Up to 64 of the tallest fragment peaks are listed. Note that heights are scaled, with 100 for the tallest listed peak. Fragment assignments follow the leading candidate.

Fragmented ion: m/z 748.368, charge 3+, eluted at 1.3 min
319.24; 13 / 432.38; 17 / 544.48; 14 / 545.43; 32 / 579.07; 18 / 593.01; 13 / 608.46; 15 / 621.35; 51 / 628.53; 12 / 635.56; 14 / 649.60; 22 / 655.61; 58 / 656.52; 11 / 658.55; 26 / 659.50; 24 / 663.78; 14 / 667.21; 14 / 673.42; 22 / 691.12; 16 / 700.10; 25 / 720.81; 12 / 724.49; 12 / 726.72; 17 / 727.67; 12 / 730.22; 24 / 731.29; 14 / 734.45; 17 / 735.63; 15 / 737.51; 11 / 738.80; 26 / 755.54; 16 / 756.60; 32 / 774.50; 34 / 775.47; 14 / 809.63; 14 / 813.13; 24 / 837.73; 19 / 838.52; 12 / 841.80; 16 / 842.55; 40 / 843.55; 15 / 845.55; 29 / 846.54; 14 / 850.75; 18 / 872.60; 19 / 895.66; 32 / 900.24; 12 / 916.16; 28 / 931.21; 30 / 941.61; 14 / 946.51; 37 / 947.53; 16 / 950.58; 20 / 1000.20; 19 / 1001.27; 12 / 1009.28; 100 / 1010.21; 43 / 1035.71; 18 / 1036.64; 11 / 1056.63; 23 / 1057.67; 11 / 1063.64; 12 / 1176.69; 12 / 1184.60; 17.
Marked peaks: y17(2+) = 1009.28, y9 = 946.51, y7 = 774.50, y8 = 845.55, y16(2+) = 916.16, b11(2+) = 700.10, b10(2+) = 649.60, y15(2+) or b14(2+) = 850.75, y11(2+) = 579.07, b9 = 1184.60, b11-H2O(2+) = 691.12, y9 13C = 947.53, y8 13C = 846.54, y7 13C = 775.47, b9(2+) = 593.01, b15(2+) = 900.24
Candidates: {"LLWMQDHYPLTADDVVAQK": "good, 90%"}
Modifications: none
Calculated monoisotopic mass: 2242.1092 Da
Bond coverage: 8 of 18
Observed mass: 2242.082 Da
Residues the ladder does not order: M4-Y8, D13-V15, V16-K19

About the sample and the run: Proteolytic enzyme: trypsin. The instrument in this experiment was LTQ Orbitrap Velos. Fragment tolerance: 0.5 m/z.